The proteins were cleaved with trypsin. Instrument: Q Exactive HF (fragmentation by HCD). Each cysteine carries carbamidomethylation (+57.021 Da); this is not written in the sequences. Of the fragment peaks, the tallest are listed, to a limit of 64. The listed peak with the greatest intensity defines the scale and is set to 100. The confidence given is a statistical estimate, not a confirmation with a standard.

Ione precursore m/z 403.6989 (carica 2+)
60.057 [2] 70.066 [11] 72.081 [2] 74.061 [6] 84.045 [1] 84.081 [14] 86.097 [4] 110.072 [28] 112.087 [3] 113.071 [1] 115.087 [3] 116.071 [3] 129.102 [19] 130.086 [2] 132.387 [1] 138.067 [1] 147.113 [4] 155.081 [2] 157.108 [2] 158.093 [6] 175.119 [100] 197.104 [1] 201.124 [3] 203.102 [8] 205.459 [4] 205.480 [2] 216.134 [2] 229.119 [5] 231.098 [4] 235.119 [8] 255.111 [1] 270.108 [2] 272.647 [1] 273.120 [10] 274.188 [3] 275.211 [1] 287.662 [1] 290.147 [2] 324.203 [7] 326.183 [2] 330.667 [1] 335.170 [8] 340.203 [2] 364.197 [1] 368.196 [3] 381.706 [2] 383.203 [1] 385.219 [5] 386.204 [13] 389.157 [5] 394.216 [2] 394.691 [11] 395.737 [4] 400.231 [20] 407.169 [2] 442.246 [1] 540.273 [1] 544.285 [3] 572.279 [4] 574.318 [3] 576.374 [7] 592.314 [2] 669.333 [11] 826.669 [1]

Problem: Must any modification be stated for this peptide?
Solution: No, none.

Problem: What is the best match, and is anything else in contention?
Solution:
1) HPGDPQR | fairly confident

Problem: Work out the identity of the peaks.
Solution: 175.119: y1, 110.072: H immonium, 400.231: y3, 70.066: P immonium, 394.691: parent-H2O^2+, 669.333: y6, 235.119: b2, 335.170: y6^2+, 158.093: y1-NH3, 389.157: b4-H2O, 572.279: y5, 112.087: R-NH3 immonium, 407.169: b4, 270.108: internal PGD, 155.081: internal PG, 157.108: y1-H2O, 84.045: Q-NH3 immonium, 383.203: y3-NH3